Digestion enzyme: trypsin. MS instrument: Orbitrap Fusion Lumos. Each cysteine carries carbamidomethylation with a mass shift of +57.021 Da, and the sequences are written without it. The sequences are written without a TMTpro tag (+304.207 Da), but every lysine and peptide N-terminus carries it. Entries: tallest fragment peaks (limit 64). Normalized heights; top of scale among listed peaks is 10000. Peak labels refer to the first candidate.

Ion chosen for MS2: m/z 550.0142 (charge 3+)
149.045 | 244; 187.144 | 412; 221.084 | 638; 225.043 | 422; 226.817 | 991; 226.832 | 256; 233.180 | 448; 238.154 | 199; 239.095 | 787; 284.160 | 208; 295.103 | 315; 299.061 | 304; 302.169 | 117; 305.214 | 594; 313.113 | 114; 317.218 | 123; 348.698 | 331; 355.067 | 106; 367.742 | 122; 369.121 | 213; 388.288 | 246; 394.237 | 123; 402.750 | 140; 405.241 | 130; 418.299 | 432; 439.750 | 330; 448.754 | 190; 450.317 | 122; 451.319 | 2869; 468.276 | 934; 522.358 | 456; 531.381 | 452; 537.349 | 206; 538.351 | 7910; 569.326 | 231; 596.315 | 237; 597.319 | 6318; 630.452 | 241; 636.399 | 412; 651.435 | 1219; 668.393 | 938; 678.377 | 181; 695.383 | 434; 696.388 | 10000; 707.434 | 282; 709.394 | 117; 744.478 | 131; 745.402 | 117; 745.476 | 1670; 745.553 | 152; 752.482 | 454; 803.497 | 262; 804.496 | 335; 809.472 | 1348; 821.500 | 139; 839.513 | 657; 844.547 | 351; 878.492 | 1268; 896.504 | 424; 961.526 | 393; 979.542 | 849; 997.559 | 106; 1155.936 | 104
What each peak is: 305.214: intact tag | 394.237: y5-NH3^2+ | 402.750: y5^2+ | 418.299: b1 | 451.319: y1 | 522.358: y2 | 531.381: b2 | 630.452: b3 | 636.399: y3 | 707.434: y4 | 745.476: b4 | 804.496: y5 | 844.547: b5
Best match: ILVDVPANAK, 99%
Modified residues: only the fixed ones
Monoisotopic mass: 1647.0216 Da
Share of listed intensity explained: 16%
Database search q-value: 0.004
Order taken from the database: none